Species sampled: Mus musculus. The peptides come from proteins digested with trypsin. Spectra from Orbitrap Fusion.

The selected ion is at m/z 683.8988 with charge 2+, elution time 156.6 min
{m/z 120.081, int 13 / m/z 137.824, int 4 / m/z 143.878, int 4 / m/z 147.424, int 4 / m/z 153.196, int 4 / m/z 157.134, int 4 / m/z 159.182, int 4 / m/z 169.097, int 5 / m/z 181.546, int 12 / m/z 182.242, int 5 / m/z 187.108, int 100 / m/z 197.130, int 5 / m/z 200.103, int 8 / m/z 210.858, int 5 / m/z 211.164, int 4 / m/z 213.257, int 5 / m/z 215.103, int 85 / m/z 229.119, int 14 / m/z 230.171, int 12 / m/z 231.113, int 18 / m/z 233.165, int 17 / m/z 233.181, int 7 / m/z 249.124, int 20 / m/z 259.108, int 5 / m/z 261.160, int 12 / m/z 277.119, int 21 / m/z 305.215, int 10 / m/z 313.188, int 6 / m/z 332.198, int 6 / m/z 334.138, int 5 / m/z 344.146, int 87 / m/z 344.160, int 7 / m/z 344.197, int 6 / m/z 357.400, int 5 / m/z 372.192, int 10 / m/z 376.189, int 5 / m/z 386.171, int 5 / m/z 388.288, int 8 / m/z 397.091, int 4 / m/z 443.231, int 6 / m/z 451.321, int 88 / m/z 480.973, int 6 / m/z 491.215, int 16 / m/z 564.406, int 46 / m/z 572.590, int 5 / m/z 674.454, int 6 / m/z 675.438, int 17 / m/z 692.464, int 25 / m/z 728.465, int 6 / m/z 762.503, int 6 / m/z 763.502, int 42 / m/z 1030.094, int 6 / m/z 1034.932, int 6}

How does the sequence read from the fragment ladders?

The precursor's neutral mass is 1365.783 Da, given m/z 683.8988 and charge 2+.

The y series is read from the C-terminus and starts from water plus a proton (19.018):
y1 451.321: +432.303 = K(+304.21)
y2 564.406: +113.085 = L/I
y3 692.464: +128.058 = Q
y4 763.502: +71.038 = A
Taking the last y ion from MH+ leaves 603.29 = a gap, left open

Stepping through the b ions from the N-terminus, beginning from a proton (1.007):
b2 215.103: +214.096 = possibly D + V
b3 344.146: +129.043 = E
b4 491.215: +147.069 = F

b 491.215 plus y 763.502 differs from the neutral mass plus two protons by 113.08 = L/I

From these steps alone: [214.096 Da]EFLAQLK[TMTpro]. L is written for L/I.

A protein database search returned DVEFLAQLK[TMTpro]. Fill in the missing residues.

Gap 214.096 -> DV (214.095)
Total: 1365.783 Da calculated, 1365.783 Da from the precursor.

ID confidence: 99%
Assigned peaks: 451.321: y1, 564.406: y2, 692.464: y3, 763.502: y4, 215.103: b2, 344.146: b3, 491.215: b4, 674.454: y3-H2O, 675.438: y3-NH3, 187.108: a2, 200.103: AQ internal, 229.119: VE internal, 233.165: FL-CO internal, 249.124: EF-CO internal, 259.108: EF-H2O internal, 261.160: FL internal, 277.119: EF internal, 313.188: LAQ internal, 332.198: FLA internal, 376.189: VEF internal, 120.081: imm F, 305.215: cleaved tag